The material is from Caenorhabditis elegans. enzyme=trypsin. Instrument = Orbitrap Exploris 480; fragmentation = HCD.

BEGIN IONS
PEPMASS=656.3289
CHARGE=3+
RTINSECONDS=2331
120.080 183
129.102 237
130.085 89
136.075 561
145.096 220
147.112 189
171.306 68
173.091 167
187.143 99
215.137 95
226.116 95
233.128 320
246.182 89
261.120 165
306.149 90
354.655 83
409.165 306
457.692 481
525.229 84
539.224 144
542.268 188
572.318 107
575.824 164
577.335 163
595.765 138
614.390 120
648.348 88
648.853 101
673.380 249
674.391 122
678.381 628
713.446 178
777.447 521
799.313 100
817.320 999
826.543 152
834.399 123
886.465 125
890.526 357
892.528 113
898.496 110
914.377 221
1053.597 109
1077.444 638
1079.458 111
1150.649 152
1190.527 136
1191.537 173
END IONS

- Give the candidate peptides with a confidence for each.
  #1 RPSSNC[+57.0215]DPYLVTAM[+15.9949]IVK	very high

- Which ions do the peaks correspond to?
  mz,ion
147.112,y1
246.182,y2
577.335,y5
678.381,y6
777.447,y7
890.526,y8
1053.597,y9
1150.649,y10
575.824,y10(2+)
542.268,b5
817.320,b7
409.165,b7(2+)
914.377,b8
457.692,b8(2+)
1077.444,b9
539.224,b9(2+)
1190.527,b10
595.765,b10(2+)
129.102,y1-18
130.085,y1-17
799.313,b7-18
145.096,int. TA-28
173.091,int. TA
233.128,int. PY-28
261.120,int. PY
136.075,imm(Y)
1191.537,b10 iso1

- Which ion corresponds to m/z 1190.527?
  The ion at m/z 1190.527 is b10, corresponding to the first 10 residues (RPSSNCDPYL), charge 1+.